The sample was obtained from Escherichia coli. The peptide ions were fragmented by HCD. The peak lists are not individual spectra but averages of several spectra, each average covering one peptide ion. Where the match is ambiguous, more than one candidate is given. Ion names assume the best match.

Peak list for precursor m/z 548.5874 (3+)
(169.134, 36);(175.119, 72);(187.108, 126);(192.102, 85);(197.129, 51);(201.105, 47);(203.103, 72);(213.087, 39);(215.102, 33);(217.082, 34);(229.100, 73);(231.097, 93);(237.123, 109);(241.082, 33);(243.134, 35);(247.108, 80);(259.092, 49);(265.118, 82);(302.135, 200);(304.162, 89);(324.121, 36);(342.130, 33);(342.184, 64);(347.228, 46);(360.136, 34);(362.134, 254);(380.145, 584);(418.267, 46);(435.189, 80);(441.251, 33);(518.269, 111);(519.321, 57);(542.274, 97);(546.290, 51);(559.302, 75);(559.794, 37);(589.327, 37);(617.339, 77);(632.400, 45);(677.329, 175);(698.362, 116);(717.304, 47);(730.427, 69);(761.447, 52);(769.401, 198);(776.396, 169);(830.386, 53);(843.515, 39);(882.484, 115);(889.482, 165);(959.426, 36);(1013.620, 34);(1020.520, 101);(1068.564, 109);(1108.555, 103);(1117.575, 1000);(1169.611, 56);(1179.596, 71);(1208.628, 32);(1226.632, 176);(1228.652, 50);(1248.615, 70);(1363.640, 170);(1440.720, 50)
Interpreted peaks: y1 at 175.119; y2 at 304.162; y4 at 546.290; y5 at 677.329; y6 at 776.396; y7 at 889.482; y8 at 1020.520; y9 at 1117.575; b2 at 265.118; b3 at 380.145; b2-H2O at 247.108; b3-H2O at 362.134; a2 at 237.123; PM-CO internal at 201.105; TD internal at 217.082; PM internal at 229.100; EE-CO internal at 231.097; EE-H2O internal at 241.082; LE internal at 243.134; EE internal at 259.092; PML internal at 342.184; PMLV internal at 441.251
Candidates:
#1 YTDM(+15.99)PMLVMLEER (98%)
Modified residues: oxidation on M4
Molecular formula: C70H114N16O23S3
Explained intensity: 52%
From protein: Respiratory nitrate reductase 1 alpha chain (narG, P09152)
Taxon: Escherichia coli
Residues whose order the peaks leave open: Y1-T2, L10-E11